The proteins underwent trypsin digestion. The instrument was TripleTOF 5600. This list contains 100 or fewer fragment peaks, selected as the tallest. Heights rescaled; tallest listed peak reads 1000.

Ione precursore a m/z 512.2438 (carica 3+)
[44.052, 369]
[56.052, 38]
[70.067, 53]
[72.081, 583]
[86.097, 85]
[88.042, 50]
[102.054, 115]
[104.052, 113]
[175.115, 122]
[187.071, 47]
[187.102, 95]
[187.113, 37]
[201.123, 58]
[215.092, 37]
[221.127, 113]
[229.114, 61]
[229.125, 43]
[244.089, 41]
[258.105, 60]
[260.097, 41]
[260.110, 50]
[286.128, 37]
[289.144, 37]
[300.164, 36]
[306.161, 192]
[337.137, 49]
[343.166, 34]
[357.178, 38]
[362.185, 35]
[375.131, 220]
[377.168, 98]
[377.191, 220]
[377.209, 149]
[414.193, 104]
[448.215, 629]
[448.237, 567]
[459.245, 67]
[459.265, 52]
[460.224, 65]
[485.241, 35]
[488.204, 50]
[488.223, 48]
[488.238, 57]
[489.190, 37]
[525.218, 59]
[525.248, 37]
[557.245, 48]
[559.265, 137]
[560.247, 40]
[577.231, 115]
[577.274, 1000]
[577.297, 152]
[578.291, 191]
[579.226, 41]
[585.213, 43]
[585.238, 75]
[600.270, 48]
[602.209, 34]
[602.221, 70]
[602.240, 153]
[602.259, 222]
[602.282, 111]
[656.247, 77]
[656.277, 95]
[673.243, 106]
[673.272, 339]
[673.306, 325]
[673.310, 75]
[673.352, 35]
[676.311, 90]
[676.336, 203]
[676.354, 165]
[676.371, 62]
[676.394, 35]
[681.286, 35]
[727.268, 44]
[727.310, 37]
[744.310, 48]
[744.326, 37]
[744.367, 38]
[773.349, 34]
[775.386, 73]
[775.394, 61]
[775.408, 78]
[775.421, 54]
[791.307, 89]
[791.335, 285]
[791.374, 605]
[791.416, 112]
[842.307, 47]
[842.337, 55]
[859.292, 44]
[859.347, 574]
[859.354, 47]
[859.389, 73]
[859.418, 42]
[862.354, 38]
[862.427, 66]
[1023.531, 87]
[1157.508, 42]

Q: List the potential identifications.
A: MQDLNAADVEAAMR [0.99]

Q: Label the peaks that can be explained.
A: 175.12 y(1) +R, 306.16 y(2) +M, 377.19 y(3) +A, 448.24 y(4) +A, 577.27 y(5) +E, 289.14 y(5)^2+, 676.34 y(6) +V, 791.37 y(7) +D, 862.43 y(8) +A, 260.11 b(2) +MQ, 375.13 b(3) +D, 488.22 b(4) +L, 602.26 b(5) +N, 673.31 b(6) +A, 744.33 b(7) +A, 859.35 b(8) +D, 559.27 y(5)-H2O, 560.25 y(5)-NH3, 773.35 y(7)-H2O, 585.24 b(5)-NH3, 656.28 b(6)-NH3, 727.31 b(7)-NH3, 842.34 b(8)-NH3, 460.22 a(4), 187.07 int. AD, 201.12 int. DL-CO, 229.11 int. DL, 244.09 int. QD, 258.11 int. AAD, 343.17 int. DLN, 357.18 int. QDL, 414.19 int. DLNA, 72.08 imm. V, 86.10 imm. L/I, 88.04 imm. D, 102.05 imm. E, 104.05 imm. M

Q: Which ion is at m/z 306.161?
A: Ion y(2) is the peak at m/z 306.161: the last 2 residues (MR), charge 1+.

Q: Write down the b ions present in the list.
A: b2, b3, b4, b5, b6, b7 and b8.

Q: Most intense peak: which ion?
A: You are looking at y(5) at m/z 577.274, which corresponds to the last 5 residues (EAAMR), charge 1+.